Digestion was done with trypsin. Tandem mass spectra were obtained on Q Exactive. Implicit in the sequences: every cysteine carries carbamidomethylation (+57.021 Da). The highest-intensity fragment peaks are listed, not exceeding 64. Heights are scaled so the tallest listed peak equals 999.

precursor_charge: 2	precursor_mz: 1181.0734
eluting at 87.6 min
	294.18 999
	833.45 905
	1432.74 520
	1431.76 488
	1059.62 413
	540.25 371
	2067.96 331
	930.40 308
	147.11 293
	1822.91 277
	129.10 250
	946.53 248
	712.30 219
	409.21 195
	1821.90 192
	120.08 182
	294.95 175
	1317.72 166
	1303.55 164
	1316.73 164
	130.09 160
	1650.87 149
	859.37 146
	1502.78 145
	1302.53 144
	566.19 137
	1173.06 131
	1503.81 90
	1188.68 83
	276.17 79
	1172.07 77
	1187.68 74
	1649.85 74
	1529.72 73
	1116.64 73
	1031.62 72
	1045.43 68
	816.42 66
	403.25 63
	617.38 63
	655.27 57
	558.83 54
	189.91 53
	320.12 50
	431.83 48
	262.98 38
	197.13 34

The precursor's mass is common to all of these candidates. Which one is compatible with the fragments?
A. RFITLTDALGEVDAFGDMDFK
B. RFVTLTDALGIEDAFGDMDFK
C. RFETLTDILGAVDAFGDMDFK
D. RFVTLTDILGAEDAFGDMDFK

Answer: D
b and y ions that find a matching peak: 16 for A, 19 for B, 15 for C and 24 for D.

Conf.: 99%
Annotated peaks:
147.11	y1+
294.18	y2+
409.21	y3+
540.25	y4+
655.27	y5+
712.30	y6+
859.37	y7+
930.40	y8+
1045.43	y9+
1302.53	y12+
403.25	b3+
617.38	b5+
833.45	b7+
946.53	b8+
1059.62	b9+
1116.64	b10+
558.83	b10++
1187.68	b11+
1316.73	b12+
1431.76	b13+
1502.78	b14+
1649.85	b15+
1821.90	b17+
2067.96	b19+
129.10	y1-H2O+
130.09	y1-NH3+
276.17	y2-H2O+
816.42	b7-NH3+
1031.62	a9+
1172.07	prec-H2O++
320.12	int FGD
120.08	imm. F
1188.68	b11+ isotope
1303.55	y12+ isotope
1317.72	b12+ isotope
1432.74	b13+ isotope
1822.91	b17+ isotope